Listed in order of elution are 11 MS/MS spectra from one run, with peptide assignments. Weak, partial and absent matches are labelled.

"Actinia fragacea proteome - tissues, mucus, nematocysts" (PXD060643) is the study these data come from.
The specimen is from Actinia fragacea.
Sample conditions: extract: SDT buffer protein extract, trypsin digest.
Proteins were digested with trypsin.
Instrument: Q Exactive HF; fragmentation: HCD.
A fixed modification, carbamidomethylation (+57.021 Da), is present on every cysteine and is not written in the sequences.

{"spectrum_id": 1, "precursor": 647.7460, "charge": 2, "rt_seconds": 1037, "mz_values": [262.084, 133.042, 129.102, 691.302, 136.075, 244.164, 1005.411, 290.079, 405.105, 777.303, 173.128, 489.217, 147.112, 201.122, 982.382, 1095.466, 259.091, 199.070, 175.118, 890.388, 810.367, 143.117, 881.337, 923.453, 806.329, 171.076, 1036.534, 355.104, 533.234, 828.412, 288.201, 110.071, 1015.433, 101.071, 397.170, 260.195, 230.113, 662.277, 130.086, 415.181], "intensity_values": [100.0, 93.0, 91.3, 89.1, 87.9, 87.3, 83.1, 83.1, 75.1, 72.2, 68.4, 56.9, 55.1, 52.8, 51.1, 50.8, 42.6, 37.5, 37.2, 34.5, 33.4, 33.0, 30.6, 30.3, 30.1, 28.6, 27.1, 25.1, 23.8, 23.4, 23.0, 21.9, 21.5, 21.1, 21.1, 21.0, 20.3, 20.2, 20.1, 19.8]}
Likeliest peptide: CEDIDECEPK (99%)
Peaks accounted for:
mz,ion
129.102,y(1)-18
130.086,y(1)-17
133.042,a(1)
147.112,y(1)
244.164,y(2)
262.084,a(2)
290.079,b(2)
405.105,b(3)
533.234,y(4)
662.277,y(5)
777.303,y(6)
890.388,y(7)
1005.411,y(8)

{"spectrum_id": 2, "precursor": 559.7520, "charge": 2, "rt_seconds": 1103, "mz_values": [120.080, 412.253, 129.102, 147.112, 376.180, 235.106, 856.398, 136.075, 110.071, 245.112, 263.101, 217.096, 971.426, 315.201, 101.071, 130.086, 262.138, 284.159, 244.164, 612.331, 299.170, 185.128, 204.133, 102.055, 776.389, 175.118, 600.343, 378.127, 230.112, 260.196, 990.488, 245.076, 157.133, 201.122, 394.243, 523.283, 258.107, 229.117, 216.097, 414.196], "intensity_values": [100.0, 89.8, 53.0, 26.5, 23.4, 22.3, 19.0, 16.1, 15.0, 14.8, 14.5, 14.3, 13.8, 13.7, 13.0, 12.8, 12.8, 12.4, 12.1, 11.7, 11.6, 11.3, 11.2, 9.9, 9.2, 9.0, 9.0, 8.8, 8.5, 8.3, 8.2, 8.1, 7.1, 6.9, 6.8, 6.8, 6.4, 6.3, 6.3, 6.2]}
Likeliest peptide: FDDEAEPPAK (99%)
Peaks accounted for:
mz,ion
102.055,imm E
120.080,imm F
129.102,y(1)-18
130.086,y(1)-17
147.112,y(1)
201.122,y(2)-17
235.106,a(2)
245.076,internal DE
263.101,b(2)
315.201,y(3)
378.127,b(3)
394.243,y(4)-18
412.253,y(4)
523.283,y(5)-18
612.331,y(6)
856.398,y(8)
971.426,y(9)

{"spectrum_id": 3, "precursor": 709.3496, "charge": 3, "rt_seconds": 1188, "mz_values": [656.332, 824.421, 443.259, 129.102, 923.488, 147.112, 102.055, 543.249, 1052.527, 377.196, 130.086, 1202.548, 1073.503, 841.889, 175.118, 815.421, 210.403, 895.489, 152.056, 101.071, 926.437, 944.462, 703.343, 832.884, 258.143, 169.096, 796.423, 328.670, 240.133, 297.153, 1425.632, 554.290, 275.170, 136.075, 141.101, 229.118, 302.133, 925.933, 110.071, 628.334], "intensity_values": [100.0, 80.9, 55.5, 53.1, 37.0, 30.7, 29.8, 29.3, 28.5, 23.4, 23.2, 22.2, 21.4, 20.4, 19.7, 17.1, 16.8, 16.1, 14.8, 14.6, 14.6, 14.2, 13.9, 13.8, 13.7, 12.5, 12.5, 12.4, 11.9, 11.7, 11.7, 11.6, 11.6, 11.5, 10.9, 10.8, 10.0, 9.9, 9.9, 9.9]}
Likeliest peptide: unassigned

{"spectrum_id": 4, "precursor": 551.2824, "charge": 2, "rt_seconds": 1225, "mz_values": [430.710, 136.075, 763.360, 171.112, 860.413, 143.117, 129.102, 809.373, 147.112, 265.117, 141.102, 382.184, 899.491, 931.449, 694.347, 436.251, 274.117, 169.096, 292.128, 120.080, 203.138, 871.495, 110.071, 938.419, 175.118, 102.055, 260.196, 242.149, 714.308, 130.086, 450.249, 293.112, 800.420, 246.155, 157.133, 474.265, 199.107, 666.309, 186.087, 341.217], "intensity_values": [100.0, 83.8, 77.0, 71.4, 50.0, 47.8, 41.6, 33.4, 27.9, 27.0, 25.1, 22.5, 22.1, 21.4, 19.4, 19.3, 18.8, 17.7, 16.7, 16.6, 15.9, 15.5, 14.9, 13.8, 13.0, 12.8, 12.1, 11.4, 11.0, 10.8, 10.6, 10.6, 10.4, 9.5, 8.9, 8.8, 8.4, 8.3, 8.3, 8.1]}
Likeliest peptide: AVAPPTSEMAK (99%)
Peaks accounted for:
mz,ion
102.055,imm E
129.102,y(1)-18
130.086,y(1)-17
141.102,internal AP-28
143.117,a(2)
147.112,y(1)
169.096,internal AP
171.112,b(2)
199.107,internal PT
242.149,b(3)
382.184,y(7)(2+)
430.710,y(8)(2+)
436.251,b(5)
666.309,y(6)
763.360,y(7)
860.413,y(8)
931.449,y(9)

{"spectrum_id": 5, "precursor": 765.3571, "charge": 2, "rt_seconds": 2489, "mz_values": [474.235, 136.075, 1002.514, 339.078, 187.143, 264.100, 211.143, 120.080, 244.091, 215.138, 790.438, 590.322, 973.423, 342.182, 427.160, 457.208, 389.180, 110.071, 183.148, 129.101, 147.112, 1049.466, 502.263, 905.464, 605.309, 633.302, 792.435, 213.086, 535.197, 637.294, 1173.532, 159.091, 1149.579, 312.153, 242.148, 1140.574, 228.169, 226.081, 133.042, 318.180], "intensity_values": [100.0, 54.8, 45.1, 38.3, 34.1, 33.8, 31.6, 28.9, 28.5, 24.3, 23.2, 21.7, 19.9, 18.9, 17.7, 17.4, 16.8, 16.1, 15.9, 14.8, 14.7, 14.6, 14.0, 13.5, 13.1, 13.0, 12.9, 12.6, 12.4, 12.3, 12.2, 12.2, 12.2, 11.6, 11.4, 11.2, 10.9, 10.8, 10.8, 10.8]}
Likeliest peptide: ENISITTSMNEYK (65%)
Peaks accounted for:
mz,ion
129.101,y(1)-18
136.075,imm Y
147.112,y(1)
226.081,b(2)-18
244.091,b(2)
973.423,y(8)
1173.532,y(10)

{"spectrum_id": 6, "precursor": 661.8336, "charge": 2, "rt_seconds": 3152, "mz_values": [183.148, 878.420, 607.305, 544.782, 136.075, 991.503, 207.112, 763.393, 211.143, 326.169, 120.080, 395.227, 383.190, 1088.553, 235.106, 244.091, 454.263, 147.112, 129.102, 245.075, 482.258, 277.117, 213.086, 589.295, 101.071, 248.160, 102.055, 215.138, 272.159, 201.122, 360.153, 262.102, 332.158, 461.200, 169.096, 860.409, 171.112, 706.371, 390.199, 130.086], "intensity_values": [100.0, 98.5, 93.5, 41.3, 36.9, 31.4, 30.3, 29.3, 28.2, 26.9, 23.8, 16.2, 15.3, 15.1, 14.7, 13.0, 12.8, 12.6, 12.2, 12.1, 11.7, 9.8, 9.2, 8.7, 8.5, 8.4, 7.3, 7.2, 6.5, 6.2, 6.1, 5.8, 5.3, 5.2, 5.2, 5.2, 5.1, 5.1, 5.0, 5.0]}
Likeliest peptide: YAPIDGVPDFTK (99%)
Peaks accounted for:
mz,ion
120.080,imm F
129.102,y(1)-18
130.086,y(1)-17
136.075,imm Y
147.112,y(1)
169.096,internal AP
183.148,internal PI-28
207.112,a(2)
211.143,internal PI
213.086,internal PD
235.106,b(2)
248.160,y(2)
326.169,internal PID
332.158,b(3)
360.153,internal PDF
383.190,internal PIDG
395.227,y(3)
461.200,internal PDFT
482.258,internal PIDGV
544.782,y(10)(2+)
589.295,y(5)-18
607.305,y(5)
706.371,y(6)
763.393,y(7)
860.409,y(8)-18
878.420,y(8)
991.503,y(9)
1088.553,y(10)

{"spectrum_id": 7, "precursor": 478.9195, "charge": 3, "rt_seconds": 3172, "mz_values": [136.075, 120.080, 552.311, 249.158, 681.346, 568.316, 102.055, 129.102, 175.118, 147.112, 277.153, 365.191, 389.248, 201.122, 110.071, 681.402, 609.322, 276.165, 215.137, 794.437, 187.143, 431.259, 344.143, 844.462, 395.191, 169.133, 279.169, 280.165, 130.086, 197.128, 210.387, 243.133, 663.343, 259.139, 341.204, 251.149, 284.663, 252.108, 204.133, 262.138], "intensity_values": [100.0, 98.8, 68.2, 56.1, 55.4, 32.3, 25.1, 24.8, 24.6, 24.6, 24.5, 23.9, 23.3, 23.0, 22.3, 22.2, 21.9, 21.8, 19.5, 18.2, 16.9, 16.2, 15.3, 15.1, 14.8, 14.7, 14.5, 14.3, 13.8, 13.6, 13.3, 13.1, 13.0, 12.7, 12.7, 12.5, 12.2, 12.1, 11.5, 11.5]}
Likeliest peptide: VEDPVTLEYITR (99%)
Peaks accounted for:
mz,ion
102.055,imm E
136.075,imm Y
175.118,y(1)
201.122,a(2)
259.139,y(2)-17
276.165,y(2)
344.143,b(3)
389.248,y(3)
552.311,y(4)
663.343,y(5)-18
681.346,y(5)
794.437,y(6)

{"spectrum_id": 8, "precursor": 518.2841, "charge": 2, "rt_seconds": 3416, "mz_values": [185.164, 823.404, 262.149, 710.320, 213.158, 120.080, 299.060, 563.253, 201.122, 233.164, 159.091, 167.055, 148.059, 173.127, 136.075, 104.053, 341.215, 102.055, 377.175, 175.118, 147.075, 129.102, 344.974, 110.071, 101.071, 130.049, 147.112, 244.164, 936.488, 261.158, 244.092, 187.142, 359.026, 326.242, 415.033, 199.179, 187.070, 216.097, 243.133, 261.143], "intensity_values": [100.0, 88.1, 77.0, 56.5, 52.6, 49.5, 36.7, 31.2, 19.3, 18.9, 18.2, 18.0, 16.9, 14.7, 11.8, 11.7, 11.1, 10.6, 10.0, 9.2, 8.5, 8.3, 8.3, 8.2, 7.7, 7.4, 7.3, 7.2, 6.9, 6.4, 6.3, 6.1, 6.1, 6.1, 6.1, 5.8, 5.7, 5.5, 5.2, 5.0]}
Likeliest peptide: VIIFWDSR (99%)
Peaks accounted for:
mz,ion
120.080,imm F
159.091,imm W
175.118,y(1)
185.164,a(2)
213.158,b(2)
233.164,internal IF-28
261.158,internal IF
262.149,y(2)
326.242,b(3)
377.175,y(3)
563.253,y(4)
710.320,y(5)
823.404,y(6)
936.488,y(7)

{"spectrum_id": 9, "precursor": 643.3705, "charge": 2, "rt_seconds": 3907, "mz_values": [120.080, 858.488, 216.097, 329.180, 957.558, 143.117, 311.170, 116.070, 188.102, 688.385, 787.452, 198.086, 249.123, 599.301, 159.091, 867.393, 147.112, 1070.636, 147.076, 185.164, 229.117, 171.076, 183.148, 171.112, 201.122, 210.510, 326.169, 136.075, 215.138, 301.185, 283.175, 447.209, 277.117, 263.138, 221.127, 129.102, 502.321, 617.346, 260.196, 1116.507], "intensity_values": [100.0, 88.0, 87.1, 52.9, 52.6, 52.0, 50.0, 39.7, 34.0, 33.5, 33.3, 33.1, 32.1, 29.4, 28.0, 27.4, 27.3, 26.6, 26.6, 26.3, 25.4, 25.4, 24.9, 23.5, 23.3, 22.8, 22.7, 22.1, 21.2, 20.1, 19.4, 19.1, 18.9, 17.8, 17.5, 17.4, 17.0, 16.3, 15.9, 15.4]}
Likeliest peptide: NTLVAVADELIK (99%)
Peaks accounted for:
mz,ion
129.102,y(1)-18
143.117,internal VA-28
147.112,y(1)
171.112,internal VA
188.102,a(2)
198.086,b(2)-18
215.138,internal TL
216.097,b(2)
260.196,y(2)
301.185,a(3)
311.170,b(3)-18
329.180,b(3)
502.321,y(4)
617.346,y(5)
688.385,y(6)
787.452,y(7)
858.488,y(8)
957.558,y(9)
1070.636,y(10)

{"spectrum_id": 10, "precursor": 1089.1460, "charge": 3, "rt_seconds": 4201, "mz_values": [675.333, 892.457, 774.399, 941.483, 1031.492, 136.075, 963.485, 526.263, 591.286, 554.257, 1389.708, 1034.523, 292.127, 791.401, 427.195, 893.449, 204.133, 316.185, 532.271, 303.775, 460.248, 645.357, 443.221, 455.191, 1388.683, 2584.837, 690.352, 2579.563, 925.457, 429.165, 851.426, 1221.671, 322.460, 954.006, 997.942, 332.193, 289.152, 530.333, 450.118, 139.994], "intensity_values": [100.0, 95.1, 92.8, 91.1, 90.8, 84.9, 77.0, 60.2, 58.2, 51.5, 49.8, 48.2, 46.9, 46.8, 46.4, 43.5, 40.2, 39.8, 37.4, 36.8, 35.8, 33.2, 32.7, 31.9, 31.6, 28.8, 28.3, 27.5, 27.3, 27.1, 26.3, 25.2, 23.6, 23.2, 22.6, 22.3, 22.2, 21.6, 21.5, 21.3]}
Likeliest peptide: YAGYVPSIAAN(deam)ELEEDDDDYAATSIMQQGK (75%); alternatively YAGYVPSIAANELEEDDDDYAATSIMQQGK at M+1 (15%)
Either deamidation, or the instrument picked a heavier isotope.
Peaks accounted for for the first candidate:
mz,ion
136.075,imm Y
204.133,y(2)
292.127,b(3)
332.193,y(3)
427.195,a(4)
443.221,y(4)-17
455.191,b(4)
460.248,y(4)
526.263,a(5)
554.257,b(5)
591.286,y(5)
791.401,y(7)
851.426,b(8)
892.457,y(8)
963.485,y(9)
1034.523,y(10)

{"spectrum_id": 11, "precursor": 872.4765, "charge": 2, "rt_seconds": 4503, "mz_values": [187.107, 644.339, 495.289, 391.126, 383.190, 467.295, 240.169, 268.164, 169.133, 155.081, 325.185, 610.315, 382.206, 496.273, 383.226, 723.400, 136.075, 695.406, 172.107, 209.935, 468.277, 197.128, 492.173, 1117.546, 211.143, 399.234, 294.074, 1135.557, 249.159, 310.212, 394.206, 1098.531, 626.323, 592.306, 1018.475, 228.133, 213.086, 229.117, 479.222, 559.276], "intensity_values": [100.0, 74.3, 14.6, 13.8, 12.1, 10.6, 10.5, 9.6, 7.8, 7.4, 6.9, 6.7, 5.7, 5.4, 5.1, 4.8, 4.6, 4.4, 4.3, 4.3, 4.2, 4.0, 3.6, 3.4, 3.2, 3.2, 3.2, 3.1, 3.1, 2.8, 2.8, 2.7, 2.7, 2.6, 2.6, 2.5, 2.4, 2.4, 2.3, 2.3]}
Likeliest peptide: YISELAGNSTVILPVPA (60%)
Peaks accounted for:
mz,ion
136.075,imm Y
187.107,y(2)
249.159,a(2)
268.164,y(3)-18
310.212,internal LPV
383.226,y(4)
1018.475,b(10)-18
1117.546,b(11)-18
1135.557,b(11)